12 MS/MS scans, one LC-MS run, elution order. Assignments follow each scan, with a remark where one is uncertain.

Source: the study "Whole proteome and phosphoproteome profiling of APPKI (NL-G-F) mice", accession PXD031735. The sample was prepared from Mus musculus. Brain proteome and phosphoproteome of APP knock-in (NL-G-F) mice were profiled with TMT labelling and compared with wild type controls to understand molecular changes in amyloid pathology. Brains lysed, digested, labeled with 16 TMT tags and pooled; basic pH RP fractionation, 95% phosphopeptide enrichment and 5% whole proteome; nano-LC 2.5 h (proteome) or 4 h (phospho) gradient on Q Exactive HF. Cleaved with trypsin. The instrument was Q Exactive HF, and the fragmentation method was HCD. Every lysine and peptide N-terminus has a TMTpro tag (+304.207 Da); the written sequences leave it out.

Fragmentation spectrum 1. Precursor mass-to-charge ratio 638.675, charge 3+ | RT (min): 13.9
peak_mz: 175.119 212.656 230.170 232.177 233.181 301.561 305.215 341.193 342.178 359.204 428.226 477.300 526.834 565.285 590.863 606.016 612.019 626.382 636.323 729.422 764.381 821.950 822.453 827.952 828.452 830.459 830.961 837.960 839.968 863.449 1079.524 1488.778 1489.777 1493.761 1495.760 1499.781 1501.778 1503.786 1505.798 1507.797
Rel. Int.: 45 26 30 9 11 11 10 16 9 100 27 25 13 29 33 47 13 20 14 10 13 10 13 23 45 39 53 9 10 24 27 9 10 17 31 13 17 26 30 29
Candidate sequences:
* KSEVQAHS[Phospho]PSR - confident, 99%
Bonds covered: 6 of 10 | Taxon: Mus musculus | Order not shown by the fragments: K1-E3, H7-S8, P9-S10
Interpreted peaks: 175.119 = y1 | 305.215 = tag ion | 341.193 = y3-H2O | 342.178 = y3-NH3 | 359.204 = y3 | 428.226 = y4-H3PO4 | 477.300 = b3 2+ | 526.834 = b4 2+ | 565.285 = y5-H3PO4 | 590.863 = b5 2+ | 606.016 = parent-H3PO4 3+ | 626.382 = b6 2+ | 636.323 = y6-H3PO4 | 729.422 = b8-H3PO4 2+ | 764.381 = y7-H3PO4 | 863.449 = y8-H3PO4 | 1079.524 = y10-H3PO4

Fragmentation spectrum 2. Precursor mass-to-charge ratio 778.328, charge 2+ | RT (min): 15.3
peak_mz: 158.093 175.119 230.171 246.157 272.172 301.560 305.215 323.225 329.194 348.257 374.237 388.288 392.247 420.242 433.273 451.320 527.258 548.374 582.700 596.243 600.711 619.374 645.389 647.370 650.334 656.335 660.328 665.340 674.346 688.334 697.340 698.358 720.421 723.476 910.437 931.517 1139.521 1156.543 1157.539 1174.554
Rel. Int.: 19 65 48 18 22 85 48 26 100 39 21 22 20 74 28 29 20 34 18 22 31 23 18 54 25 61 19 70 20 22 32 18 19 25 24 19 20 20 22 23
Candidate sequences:
* DLNSS[Phospho]M[Oxidation]DM[Oxidation]AR - possible, 45%
* DLNS[Phospho]SM[Oxidation]DM[Oxidation]AR - possible, 45%
Same sequence; the site is what is uncertain.
Taxon: Mus musculus
Interpreted peaks (best match): 158.093 = y1-NH3 | 175.119 = y1 | 246.157 = y2 | 305.215 = tag ion | 329.194 = y3-CH4SO | 392.247 = a1 | 420.242 = b1 | 619.374 = a3 | 647.370 = b3

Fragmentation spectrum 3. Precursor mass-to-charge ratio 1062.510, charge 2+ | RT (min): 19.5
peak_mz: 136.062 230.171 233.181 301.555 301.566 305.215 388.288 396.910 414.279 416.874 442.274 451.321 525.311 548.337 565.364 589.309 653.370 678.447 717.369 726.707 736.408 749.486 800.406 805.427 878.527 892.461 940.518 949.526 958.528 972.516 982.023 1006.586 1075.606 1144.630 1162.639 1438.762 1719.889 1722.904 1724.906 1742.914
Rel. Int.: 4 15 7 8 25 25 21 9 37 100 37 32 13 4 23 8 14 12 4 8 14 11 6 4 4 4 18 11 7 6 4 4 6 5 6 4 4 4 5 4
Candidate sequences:
* HM[Oxidation]QM[Oxidation]SS[Phospho]QEALNK - probable, 90%
* HM[Oxidation]QM[Oxidation]S[Phospho]SQEALNK - unlikely, 10%
Same sequence; the site is what is uncertain.
Bonds covered: 9 of 11 | Taxon: Mus musculus | Order not shown by the fragments: M4-S6
Interpreted peaks (best match): 305.215 = tag ion | 414.279 = a1 | 442.274 = b1 | 451.321 = y1 | 525.311 = b2-CH4SO | 548.337 = y2-NH3 | 565.364 = y2 | 589.309 = b2 | 653.370 = b3-CH4SO | 678.447 = y3 | 717.369 = b3 | 749.486 = y4 | 800.406 = b4-CH4SO | 878.527 = y5 | 1006.586 = y6 | 1075.606 = y7-H3PO4 | 1162.639 = y8-H3PO4

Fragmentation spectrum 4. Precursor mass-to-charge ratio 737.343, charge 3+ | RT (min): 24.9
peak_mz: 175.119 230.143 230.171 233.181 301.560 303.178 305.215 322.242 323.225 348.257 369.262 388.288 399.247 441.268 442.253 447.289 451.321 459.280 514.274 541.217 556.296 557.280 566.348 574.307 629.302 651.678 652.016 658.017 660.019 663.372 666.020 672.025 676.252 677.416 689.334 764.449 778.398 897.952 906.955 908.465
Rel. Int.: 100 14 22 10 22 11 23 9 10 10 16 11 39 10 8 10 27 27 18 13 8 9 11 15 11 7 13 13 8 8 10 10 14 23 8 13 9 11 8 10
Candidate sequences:
* KSS[Phospho]TS[Phospho]FDDDAGRR - unlikely, 30%
* KS[Phospho]STS[Phospho]FDDDAGRR - unlikely, 25%
* KSS[Phospho]T[Phospho]SFDDDAGRR - unlikely, 20%
* KS[Phospho]ST[Phospho]SFDDDAGRR - unlikely, 15%
Same sequence; the site is what is uncertain.
Taxon: Mus musculus
Interpreted peaks (best match): 175.119 = y1 | 230.143 = y4 2+ | 305.215 = tag ion | 369.262 = b1 2+ | 441.268 = y4-H2O | 442.253 = y4-NH3 | 447.289 = b3-H3PO4 2+ | 459.280 = y4 | 556.296 = y5-H2O | 557.280 = y5-NH3 | 574.307 = y5 | 689.334 = y6

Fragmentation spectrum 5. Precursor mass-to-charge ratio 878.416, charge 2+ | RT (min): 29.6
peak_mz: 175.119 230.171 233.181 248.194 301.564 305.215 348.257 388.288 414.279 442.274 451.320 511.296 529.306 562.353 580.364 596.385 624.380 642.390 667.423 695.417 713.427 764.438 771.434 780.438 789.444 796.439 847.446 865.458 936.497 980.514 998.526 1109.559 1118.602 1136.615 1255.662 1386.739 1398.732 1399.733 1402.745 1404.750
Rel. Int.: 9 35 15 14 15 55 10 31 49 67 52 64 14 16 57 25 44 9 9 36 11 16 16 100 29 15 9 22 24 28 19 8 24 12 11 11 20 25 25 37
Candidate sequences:
* HS[Phospho]LAS[Phospho]TDEK - probable, 85%
* HSLAS[Phospho]T[Phospho]DEK - unlikely, 5%
Same sequence; the site is what is uncertain.
Bonds covered: 4 of 8 | Taxon: Mus musculus | Order not shown by the fragments: S2-S5, T6-D7
Interpreted peaks (best match): 305.215 = tag ion | 414.279 = a1 | 442.274 = b1 | 451.320 = y1 | 511.296 = b2-H3PO4 | 562.353 = y2-H2O | 580.364 = y2 | 624.380 = b3-H3PO4 | 695.417 = b4-H3PO4 | 796.439 = y4 | 865.458 = y5-H3PO4 | 936.497 = y6-H3PO4

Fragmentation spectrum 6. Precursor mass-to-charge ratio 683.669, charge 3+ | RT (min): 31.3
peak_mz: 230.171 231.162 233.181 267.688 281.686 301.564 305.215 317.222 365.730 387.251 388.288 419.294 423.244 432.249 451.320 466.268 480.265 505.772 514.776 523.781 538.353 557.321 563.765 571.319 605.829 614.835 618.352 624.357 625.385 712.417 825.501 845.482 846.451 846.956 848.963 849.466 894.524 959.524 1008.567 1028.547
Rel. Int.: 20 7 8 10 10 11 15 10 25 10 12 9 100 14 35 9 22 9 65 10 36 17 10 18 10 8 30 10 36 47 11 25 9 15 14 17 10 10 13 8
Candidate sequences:
* RTVS[Phospho]DNS[Phospho]LSSSK - probable, 95%
* RT[Phospho]VSDNS[Phospho]LSSSK - unlikely, 5%
Same sequence; the site is what is uncertain.
Bonds covered: 7 of 11 | Taxon: Mus musculus | Order not shown by the fragments: V3-S7
Interpreted peaks (best match): 231.162 = b1 2+ | 281.686 = b2 2+ | 305.215 = tag ion | 365.730 = b4-H3PO4 2+ | 423.244 = b5-H3PO4 2+ | 451.320 = y1 | 480.265 = b6-H3PO4 2+ | 538.353 = y2 | 563.765 = b7-H3PO4 2+ | 625.385 = y3 | 712.417 = y4 | 825.501 = y5 | 845.482 = b5-H3PO4 | 894.524 = y6-H3PO4 | 959.524 = b6-H3PO4 | 1008.567 = y7-H3PO4

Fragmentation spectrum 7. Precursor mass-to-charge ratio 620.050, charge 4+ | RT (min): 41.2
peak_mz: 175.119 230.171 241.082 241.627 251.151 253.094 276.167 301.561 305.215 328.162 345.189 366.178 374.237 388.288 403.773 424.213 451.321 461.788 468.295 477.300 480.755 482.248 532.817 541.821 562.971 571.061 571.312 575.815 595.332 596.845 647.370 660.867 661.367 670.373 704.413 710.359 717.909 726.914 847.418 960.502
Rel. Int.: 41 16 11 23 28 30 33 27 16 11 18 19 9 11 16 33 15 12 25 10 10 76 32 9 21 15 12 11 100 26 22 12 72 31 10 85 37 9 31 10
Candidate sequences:
* S[Phospho]KEEQELHDIHS[Phospho]TR - probable, 95%
Bonds covered: 3 of 13 | Taxon: Mus musculus | Order not shown by the fragments: S1-E6, L7-S12
Interpreted peaks: 175.119 = y1 | 241.627 = y4-H3PO4 2+ | 251.151 = internal-LH | 253.094 = internal-HD | 276.167 = y2 | 305.215 = tag ion | 345.189 = y3-H3PO4 | 366.178 = internal-LHD | 403.773 = b2-H3PO4 2+ | 424.213 = y7-H3PO4 2+ | 468.295 = b3-H3PO4 2+ | 480.755 = y8-H3PO4 2+ | 482.248 = y4-H3PO4 | 532.817 = b4-H3PO4 2+ | 595.332 = y5-H3PO4 | 596.845 = b5-H3PO4 2+ | 661.367 = b6-H3PO4 2+ | 710.359 = b6 2+ | 717.909 = b7-H3PO4 2+ | 847.418 = y7-H3PO4 | 960.502 = y8-H3PO4

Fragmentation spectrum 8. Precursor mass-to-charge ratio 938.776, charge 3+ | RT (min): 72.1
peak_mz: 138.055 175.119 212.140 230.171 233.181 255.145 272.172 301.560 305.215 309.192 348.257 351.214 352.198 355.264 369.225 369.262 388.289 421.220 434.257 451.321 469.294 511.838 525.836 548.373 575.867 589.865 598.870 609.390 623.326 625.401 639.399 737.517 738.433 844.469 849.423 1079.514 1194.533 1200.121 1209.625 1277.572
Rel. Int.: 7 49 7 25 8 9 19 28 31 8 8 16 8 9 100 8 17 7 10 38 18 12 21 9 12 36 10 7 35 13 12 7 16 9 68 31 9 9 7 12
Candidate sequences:
* KMS[Phospho]LQVM[Oxidation]DTEPEGQS[Phospho]PPR - confident, 99%
Bonds covered: 4 of 17 | Taxon: Mus musculus | Order not shown by the fragments: M2-S15
Interpreted peaks: 175.119 = y1 | 255.145 = y2-NH3 | 272.172 = y2 | 305.215 = tag ion | 351.214 = y3-H2O | 352.198 = y3-NH3 | 369.225 = y3 | 369.262 = b1 2+ | 469.294 = b3-H3PO4 2+ | 525.836 = b4-H3PO4 2+ | 589.865 = b5-H3PO4 2+ | 623.326 = y6-H3PO4 | 639.399 = b6-H3PO4 2+ | 737.517 = b1 | 849.423 = y8-H3PO4 | 1079.514 = y10-H3PO4 | 1194.533 = y11-H3PO4

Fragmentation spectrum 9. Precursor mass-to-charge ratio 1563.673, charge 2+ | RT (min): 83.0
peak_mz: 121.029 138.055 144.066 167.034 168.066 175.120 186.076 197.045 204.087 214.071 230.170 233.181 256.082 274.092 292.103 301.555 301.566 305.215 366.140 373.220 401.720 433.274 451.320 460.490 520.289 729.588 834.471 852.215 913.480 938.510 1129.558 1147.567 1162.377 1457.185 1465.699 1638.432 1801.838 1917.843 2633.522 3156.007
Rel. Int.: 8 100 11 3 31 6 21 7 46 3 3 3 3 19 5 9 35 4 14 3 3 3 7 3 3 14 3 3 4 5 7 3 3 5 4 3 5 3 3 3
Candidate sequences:
* QGS[Phospho]RESTDGSTNSNS[Phospho]SEGTFIFPTR - unlikely, 5%
* QGS[Phospho]RESTDGSTNSNSS[Phospho]EGTFIFPTR - unlikely, 5%
* QGS[Phospho]RESTDGSTNS[Phospho]NSSEGTFIFPTR - unlikely, 5%
* QGSRES[Phospho]TDGSTNSNS[Phospho]SEGTFIFPTR - unlikely, 5%
* something else - likely, 80%
Same sequence; the site is what is uncertain.
Interpreted peaks (best match): 175.120 = y1 | 305.215 = tag ion | 373.220 = y3 | 433.274 = b1 | 520.289 = y4 | 938.510 = y8 | 1147.567 = b8-H3PO4

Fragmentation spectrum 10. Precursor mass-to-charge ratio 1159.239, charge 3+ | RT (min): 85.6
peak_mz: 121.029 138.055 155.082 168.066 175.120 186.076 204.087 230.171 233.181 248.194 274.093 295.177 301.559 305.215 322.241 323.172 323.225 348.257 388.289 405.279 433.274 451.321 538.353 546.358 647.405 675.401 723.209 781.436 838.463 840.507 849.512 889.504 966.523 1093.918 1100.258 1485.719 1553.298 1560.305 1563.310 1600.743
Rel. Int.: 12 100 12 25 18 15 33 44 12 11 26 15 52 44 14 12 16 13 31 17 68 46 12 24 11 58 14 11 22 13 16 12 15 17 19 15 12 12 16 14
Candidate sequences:
* QLEYQQFEDDKLS[Phospho]QRS[Phospho]SSSK - possible, 40%
* QLEYQQFEDDKLS[Phospho]QRSS[Phospho]SSK - unlikely, 25%
* QLEYQQFEDDKLS[Phospho]QRSSS[Phospho]SK - unlikely, 25%
Same sequence; the site is what is uncertain.
Interpreted peaks (best match): 305.215 = tag ion | 405.279 = a1 | 433.274 = b1 | 451.321 = y1 | 538.353 = y2 | 546.358 = b2 | 647.405 = a3 | 675.401 = b3 | 781.436 = y5-H3PO4 | 838.463 = b4 | 889.504 = y10-H3PO4 2+ | 966.523 = b5 | 1485.719 = b9 | 1600.743 = b10

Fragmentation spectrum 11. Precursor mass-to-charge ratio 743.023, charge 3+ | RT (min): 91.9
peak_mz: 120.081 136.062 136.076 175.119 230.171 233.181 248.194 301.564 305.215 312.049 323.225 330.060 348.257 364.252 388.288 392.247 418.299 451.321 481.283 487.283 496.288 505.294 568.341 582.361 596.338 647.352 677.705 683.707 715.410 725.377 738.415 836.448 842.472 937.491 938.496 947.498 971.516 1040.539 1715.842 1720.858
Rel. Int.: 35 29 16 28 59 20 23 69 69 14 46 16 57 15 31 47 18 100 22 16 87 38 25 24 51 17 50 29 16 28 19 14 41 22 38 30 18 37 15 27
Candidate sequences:
* SGFFVES[Phospho]PRSS[Phospho]MK - possible, 55%
* SGFFVES[Phospho]PRS[Phospho]SMK - possible, 40%
Same sequence; the site is what is uncertain.
Taxon: Mus musculus
Interpreted peaks (best match): 120.081 = imm(F) | 305.215 = tag ion | 364.252 = a1 | 392.247 = b1 | 451.321 = y1 | 496.288 = y6-H3PO4 2+ | 568.341 = a3 | 582.361 = y2 | 596.338 = b3 | 647.352 = b9-H3PO4 2+ | 738.415 = y4-H3PO4 | 842.472 = b5 | 971.516 = b6 | 1040.539 = b7-H3PO4

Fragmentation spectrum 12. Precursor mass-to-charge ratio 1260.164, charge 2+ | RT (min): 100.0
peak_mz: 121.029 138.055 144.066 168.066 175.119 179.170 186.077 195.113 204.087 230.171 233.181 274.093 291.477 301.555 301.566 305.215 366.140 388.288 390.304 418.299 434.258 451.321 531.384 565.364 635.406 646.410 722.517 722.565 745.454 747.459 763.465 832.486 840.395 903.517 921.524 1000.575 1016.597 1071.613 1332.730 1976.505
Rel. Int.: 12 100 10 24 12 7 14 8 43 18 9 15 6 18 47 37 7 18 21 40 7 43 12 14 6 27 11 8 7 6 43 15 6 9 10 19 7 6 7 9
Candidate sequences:
* ILDTSSLTQSAPAS[Phospho]PTNK - confident, 99%
Bonds covered: 8 of 17 | Taxon: Mus musculus | Order not shown by the fragments: L7-S14, P15-T16
Interpreted peaks: 305.215 = tag ion | 390.304 = a1 | 418.299 = b1 | 451.321 = y1 | 531.384 = b2 | 565.364 = y2 | 646.410 = b3 | 745.454 = y4-H2O | 747.459 = b4 | 763.465 = y4 | 832.486 = y5-H3PO4 | 903.517 = b6-H2O | 921.524 = b6 | 1000.575 = y7-H3PO4 | 1016.597 = b7-H2O | 1071.613 = y8-H3PO4 | 1332.730 = b10-H2O